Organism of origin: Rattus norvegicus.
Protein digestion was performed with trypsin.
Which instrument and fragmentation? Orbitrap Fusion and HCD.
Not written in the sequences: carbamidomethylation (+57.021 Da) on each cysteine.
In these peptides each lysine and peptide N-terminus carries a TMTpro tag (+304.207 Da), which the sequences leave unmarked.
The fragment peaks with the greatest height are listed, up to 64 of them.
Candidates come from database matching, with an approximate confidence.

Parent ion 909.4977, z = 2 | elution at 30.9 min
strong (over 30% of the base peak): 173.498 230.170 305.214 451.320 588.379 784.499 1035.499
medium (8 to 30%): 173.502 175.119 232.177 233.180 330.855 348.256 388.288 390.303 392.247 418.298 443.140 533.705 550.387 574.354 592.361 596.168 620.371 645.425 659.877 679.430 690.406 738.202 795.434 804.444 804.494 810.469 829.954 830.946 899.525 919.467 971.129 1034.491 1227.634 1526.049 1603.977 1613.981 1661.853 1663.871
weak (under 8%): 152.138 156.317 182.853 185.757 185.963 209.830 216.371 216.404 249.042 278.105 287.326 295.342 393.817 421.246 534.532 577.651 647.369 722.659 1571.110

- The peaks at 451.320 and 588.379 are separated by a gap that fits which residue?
  Observed difference: 137.059. Matching residue: histidine (H). Residue mass: 137.059.

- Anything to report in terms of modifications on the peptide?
  None to report.

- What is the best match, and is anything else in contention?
  LSSPDDDPVHK
Match confidence: secure

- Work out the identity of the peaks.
  305.214	intact tag
390.303	a1
418.298	b1
443.140	PDDD internal
451.320	y1
574.354	b3-18
588.379	y2
592.361	b3
784.499	y4
804.444	b5
899.525	y5
919.467	b6
1034.491	b7

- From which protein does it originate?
  dipeptidyl-peptidase IV (Dpp8, A6J5D8), residues 596 to 606.

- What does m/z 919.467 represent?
  m/z 919.467 = b6; the first 6 residues (LSSPDD), charge 1+.

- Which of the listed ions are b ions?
  b1, b3, b5, b6 and b7.

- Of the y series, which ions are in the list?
  y1, y2, y4 and y5.